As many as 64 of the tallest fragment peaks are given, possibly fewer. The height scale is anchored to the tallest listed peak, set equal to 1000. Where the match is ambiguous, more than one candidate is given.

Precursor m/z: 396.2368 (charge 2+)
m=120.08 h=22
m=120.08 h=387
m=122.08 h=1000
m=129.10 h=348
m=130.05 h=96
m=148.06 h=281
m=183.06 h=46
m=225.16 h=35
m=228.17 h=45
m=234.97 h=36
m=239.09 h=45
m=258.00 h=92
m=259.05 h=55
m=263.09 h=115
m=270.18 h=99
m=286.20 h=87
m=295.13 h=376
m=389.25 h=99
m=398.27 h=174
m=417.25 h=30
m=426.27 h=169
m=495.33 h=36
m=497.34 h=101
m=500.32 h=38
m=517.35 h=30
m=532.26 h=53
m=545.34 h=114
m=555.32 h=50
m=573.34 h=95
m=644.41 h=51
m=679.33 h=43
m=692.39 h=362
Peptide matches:
1. VKLGVFE, probability 98%
Mods: none
Calculated mass: 790.4589 Da
Precursor mass error: +0.2 ppm
Backbone bonds with an ion: 5 of 6
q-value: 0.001
From protein: NHL repeat-containing protein (SS50377_17807, V6LFL8)
Species: Spironucleus salmonicida
Stretches of unproven order: L3-G4
Fragment assignments: 148.06 (y1+); 295.13 (y2+); 692.39 (y6+); 228.17 (b2+); 398.27 (b4+); 497.34 (b5+); 644.41 (b6+); 130.05 (y1-H2O+); 270.18 (internal LGV); 417.25 (internal LGVF); 120.08 (immonium F)

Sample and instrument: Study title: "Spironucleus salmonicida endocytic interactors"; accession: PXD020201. Sample: Spironucleus salmonicida. Conditions of this sample: extract: native anti-HA co-immunoprecipitation eluate. Digested with trypsin. The spectra were recorded on Orbitrap Fusion Lumos.